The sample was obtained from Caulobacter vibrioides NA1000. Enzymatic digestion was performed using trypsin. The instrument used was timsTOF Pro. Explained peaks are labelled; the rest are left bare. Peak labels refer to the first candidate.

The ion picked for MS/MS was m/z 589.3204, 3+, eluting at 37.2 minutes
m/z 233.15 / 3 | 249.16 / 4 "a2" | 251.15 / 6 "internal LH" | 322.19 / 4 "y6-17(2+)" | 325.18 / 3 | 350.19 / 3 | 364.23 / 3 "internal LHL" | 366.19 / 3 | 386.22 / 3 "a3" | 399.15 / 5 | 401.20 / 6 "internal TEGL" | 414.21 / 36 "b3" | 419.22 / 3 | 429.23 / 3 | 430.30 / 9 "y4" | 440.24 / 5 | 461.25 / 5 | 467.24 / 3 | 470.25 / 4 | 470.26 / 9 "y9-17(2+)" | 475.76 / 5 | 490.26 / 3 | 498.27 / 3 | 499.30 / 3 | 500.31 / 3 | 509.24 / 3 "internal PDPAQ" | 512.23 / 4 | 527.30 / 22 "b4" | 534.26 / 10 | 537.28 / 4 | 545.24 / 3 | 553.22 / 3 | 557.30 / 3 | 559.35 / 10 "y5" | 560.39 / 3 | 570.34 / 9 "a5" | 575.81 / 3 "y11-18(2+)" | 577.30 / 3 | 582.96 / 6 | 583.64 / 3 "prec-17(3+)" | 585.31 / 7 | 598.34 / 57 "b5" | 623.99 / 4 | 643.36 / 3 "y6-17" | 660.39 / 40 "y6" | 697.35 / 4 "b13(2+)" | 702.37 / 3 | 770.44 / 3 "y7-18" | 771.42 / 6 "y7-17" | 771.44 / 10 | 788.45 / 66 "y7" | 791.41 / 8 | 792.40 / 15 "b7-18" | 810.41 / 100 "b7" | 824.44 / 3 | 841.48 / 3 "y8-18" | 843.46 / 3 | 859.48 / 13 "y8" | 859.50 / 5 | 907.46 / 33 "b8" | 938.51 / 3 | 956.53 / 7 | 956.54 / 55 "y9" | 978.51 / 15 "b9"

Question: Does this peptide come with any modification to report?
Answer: No reportable modification.

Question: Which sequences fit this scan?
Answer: {"YLHLAPDPAQTEGLLK": 0.99}

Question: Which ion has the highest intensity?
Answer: Peak at m/z 810.41, assigned b7: the first 7 residues (YLHLAPD), charge 1+.

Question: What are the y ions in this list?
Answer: y4, y5, y6, y7, y8 and y9.